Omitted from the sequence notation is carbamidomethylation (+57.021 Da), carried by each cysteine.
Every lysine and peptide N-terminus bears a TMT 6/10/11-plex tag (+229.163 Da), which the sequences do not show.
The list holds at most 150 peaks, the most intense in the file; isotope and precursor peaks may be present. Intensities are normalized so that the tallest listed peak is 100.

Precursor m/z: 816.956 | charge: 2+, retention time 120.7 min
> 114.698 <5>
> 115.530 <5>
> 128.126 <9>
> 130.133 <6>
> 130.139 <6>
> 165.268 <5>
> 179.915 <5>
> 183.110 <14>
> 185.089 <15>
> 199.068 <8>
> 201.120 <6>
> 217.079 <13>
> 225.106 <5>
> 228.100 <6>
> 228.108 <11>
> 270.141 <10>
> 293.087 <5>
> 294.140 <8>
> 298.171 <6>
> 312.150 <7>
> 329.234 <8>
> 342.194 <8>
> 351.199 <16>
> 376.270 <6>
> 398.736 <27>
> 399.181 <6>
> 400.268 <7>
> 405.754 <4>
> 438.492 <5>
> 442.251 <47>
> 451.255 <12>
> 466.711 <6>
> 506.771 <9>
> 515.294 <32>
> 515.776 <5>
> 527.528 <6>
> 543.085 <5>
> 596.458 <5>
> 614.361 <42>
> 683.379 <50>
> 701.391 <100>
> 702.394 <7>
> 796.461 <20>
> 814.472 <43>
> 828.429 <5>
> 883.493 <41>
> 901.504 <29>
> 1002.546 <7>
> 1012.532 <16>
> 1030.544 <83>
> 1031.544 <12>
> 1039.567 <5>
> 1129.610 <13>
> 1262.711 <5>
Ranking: {"VADVSISEVTTLLG": "99%"}
PTMs: only the fixed ones; Chemical formula: C69[13C]4H126N15[15N]O25; Calculated monoisotopic mass: 1631.9185 Da; Bonds covered: 9 of 13; Protein: Microtubule-associated protein 2 (Map2, P20357); Protein positions: 378-391; Observed mass: 1631.897 Da; Specificity: one end was not made by the enzyme; Residues whose order the peaks leave open: T10-G14
Annotated peaks:
ion	m/z
b5	701.391
b8	1030.544
b5-H2O	683.379
b6	814.472
b4	614.361
b7-H2O	883.493
b3	515.294
b7	901.504
b6-H2O	796.461
b8-H2O	1012.532
int SI-H2O	183.110
b9	1129.610
int SE	217.079
b8 isotope	1031.544
tag reporter	128.126
int SE-H2O	199.068
b1	329.234
b2	400.268
a8	1002.546
b5 isotope	702.394
int SI	201.120
tag reporter	130.139
tag reporter	130.133

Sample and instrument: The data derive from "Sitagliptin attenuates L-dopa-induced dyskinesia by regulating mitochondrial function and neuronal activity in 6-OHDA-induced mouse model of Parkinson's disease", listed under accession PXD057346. The sample is from Mus musculus. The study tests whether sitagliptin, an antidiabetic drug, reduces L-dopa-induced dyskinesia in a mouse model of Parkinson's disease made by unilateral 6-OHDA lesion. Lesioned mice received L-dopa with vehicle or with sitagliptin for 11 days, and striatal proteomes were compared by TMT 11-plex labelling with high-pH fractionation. The sample: run type: fraction series; material: striatum; mixed conditions: vehicle + L-dopa and sitagliptin + L-dopa; fraction: fraction 01. Proteins were cut into peptides with trypsin. MS instrument: Orbitrap Exploris 240 | fragmentation: HCD.